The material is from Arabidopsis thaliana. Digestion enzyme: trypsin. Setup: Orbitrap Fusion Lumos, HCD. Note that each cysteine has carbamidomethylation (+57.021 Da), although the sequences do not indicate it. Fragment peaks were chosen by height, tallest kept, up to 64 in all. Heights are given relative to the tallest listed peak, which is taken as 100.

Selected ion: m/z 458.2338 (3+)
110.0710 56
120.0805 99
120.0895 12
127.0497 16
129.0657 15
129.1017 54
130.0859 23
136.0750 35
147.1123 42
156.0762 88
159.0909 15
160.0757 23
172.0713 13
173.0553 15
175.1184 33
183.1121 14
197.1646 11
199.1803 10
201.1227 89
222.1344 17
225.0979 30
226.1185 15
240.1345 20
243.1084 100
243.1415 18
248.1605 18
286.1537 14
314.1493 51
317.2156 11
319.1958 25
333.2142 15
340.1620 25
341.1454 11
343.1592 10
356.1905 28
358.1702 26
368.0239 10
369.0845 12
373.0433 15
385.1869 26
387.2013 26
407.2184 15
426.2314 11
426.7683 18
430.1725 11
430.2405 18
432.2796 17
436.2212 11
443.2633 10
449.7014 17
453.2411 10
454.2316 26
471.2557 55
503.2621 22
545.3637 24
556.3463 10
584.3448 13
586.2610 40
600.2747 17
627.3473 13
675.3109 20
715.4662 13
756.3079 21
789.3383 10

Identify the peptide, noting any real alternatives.
KNDILNGDFISH
Confidence in the match: very high, 99%

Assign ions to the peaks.
110.0710 imm H | 120.0805 imm F | 156.0762 y1 | 172.0713 int NG | 173.0553 int GD | 183.1121 int IS-18 | 201.1227 int IS | 225.0979 y2-18 | 226.1185 b2-17 | 243.1084 y2 | 243.1415 b2 | 340.1620 b3-18 | 341.1454 b3-17 | 343.1592 int NDI | 356.1905 y3 | 358.1702 b3 | 443.2633 a4 | 453.2411 b4-18 | 454.2316 b4-17 | 471.2557 b4 | 503.2621 y4 | 556.3463 a5 | 584.3448 b5 | 600.2747 y5-18 | 675.3109 y6 | 789.3383 y7

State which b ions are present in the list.
b2, b3, b4 and b5.